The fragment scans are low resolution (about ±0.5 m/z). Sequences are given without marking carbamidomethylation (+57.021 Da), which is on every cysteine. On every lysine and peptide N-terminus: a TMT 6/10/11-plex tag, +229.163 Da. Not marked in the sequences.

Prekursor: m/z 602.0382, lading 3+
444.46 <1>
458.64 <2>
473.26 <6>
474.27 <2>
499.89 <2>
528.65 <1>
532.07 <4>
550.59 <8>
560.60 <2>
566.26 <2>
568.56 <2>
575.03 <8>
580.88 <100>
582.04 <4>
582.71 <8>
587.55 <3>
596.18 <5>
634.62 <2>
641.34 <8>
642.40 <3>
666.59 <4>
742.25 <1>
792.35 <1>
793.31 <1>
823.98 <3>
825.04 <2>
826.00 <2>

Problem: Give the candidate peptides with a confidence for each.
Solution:
1. KVTQM(+15.99)TPAPK, probability 0.95

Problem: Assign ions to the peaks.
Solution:
473.26,y2
474.27,y2 13C
532.07,b5^2
582.71,b6^2
587.55,b1
641.34,y4
642.40,y4 13C
666.59,b8^2

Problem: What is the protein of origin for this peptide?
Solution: Large ribosomal subunit protein eL36B (RPL36B, O14455), residues 16 to 25.

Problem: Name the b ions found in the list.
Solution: b1, b5, b6 and b8.